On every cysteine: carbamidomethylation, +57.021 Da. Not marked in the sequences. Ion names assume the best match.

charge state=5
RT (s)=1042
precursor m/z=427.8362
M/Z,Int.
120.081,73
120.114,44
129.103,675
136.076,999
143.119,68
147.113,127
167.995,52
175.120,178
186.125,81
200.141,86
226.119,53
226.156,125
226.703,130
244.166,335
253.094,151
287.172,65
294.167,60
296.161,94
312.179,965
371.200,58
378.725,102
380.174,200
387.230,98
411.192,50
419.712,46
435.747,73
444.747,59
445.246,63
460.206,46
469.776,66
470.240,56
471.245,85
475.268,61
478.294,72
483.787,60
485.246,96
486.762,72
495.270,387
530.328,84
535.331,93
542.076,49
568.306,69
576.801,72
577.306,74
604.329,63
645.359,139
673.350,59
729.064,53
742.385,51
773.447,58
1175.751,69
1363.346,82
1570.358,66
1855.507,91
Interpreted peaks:
147.113	y1
244.166	y2
530.328	y5
645.359	y6
773.447	y7
387.230	y7^2
444.747	y8^2
495.270	y9^2
576.801	y10^2
287.172	b3
378.725	b7^2
435.747	b8^2
129.103	y1-H2O
226.156	y2-H2O
486.762	y9-NH3^2
673.350	b12-NH3^2
460.206	int(TDKD)
136.076	imm(Y)
445.246	y8^2 iso1
577.306	y10^2 iso1
Leading candidate: KTGKPMINLYTDKDTGKPK
Match confidence: firm, 99%
Modified residues: none; Chemical formula: C94H159N25O29S; Monoisotopic mass: 2134.1456 Da; Intensity explained: 51%; Backbone bonds with an ion: 11 of 18; Residues whose order the peaks leave open: K1-G3, K4-I7, T15-K17

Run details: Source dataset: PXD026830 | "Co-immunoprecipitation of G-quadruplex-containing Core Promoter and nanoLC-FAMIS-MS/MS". The specimen is from Homo sapiens. The study asks how G-quadruplex structures in core promoter DNA influence transcription by identifying nuclear proteins that bind a biotin-labeled G4-forming core promoter DNA. Pull-downs with HEK293T nuclear extract were done with or without the G4-stabilizing ligand TMPyP4 (20 µM). The sample: strain: HEK293T; material: nuclear extract; extract: pull-down with biotinylated G4-containing core promoter DNA; treatment: vehicle (DMSO). The sample was digested using trypsin. The measurements used Orbitrap Exploris 480 as the mass spectrometer and HCD for fragmentation.